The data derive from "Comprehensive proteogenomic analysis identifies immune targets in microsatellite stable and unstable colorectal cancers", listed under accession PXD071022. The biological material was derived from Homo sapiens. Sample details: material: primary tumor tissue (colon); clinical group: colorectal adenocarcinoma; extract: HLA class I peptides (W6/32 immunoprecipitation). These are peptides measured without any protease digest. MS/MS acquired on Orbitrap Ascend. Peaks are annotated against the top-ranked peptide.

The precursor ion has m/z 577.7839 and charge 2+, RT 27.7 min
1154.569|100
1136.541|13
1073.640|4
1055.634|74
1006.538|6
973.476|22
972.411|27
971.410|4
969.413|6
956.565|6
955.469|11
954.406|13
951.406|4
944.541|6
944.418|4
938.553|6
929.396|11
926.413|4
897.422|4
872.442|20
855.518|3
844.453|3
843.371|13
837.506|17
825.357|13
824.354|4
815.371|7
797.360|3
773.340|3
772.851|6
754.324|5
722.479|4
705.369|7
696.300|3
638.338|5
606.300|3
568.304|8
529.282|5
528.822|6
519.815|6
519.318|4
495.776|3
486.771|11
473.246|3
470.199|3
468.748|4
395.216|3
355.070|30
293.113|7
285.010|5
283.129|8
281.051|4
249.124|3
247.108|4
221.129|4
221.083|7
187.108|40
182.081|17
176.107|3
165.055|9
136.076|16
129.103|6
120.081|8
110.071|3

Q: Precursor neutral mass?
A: Computed: 1153.553 Da. Method: (m/z − 1.00728) × 2.

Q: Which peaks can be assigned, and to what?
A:
m/z 1154.569: p
m/z 872.442: b7
m/z 182.081: y1
m/z 136.076: Y immonium
m/z 955.469: b8-H2O
m/z 283.129: y2
m/z 120.081: F immonium
m/z 638.338: b5
m/z 110.071: H immonium
m/z 395.216: b3

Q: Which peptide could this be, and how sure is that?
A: RTHKDSFTY
ID confidence: 99%

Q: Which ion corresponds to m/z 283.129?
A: The signal at m/z 283.129 corresponds to y2, namely the last 2 residues (TY), charge 1+.